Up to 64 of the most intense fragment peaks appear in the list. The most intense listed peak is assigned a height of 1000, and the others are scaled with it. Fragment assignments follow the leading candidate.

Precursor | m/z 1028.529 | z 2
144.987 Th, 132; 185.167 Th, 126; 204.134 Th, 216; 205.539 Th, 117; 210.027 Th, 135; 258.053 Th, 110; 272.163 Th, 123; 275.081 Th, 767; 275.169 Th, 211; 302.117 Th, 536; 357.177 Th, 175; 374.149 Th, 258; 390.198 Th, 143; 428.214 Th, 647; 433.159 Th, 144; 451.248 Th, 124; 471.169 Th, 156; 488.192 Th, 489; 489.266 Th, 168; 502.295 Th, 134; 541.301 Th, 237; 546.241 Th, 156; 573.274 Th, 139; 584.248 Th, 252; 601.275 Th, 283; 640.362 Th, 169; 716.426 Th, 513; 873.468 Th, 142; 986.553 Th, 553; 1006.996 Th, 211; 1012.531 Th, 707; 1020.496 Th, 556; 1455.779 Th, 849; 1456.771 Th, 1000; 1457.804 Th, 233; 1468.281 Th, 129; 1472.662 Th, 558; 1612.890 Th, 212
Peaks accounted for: 204.13 [y2]; 275.17 [y3]; 502.30 [y5]; 716.43 [y7]; 1455.78 [y14]; 275.08 [b2]; 374.15 [b3]; 488.19 [b4]; 601.28 [b5]; 258.05 [b2-NH3]; 471.17 [b4-NH3]; 584.25 [b5-NH3]; 1456.77 [y14 iso1]
Proposed peptide: C[Carbamidomethyl]NVNLPDNVNSITLNLAGK
Match confidence: very likely, 90%
Modified residues: carbamidomethylation on C1 | Elemental formula: C86H146N26O30S | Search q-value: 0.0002 | Species: Nematostella vectensis | Measured neutral mass: 2055.043 Da | Residues the ladder does not order: C1-N2, P6-I12, T13-L14, N15-L16, G18-K19

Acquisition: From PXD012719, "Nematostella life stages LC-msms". Organism of origin: Nematostella vectensis. Proteins were cut into peptides with trypsin. Fragmentation: HCD; instrument: Q Exactive.